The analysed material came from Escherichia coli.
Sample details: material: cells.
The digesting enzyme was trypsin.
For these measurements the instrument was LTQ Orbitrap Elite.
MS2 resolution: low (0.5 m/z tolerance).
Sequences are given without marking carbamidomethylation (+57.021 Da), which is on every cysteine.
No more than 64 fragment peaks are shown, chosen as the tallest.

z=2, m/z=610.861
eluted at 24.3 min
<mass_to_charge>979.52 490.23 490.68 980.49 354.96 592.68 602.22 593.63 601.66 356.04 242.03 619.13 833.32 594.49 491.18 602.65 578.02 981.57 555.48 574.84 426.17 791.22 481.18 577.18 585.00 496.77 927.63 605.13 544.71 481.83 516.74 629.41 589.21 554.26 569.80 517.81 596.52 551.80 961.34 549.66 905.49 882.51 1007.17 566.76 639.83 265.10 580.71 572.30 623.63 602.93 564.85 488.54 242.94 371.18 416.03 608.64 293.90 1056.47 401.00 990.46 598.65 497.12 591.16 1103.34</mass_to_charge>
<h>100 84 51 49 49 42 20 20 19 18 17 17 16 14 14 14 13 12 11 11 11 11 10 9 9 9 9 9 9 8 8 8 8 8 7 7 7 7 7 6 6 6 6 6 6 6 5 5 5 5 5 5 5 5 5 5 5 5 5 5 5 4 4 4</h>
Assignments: 882.51 -> y7 | 979.52 -> y8 +P | 490.23 -> y8(2+) | 242.03 -> b2 +IK | 927.63 -> b8 | 596.52 -> b5-18 | 1056.47 -> b9-18 | 601.66 -> precursor-18(2+) | 980.49 -> y8 M+1
Interpretation: IKPFKNQAFK
Estimated confidence: very likely
Modifications: none; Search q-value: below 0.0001; Protein match: Alkyl hydroperoxide reductase C (ahpC, P0AE10); Position in protein: 8-17; Observed mass: 1219.707 Da; Order not fixed by the main ion series: I1-K2, F4-A8, F9-K10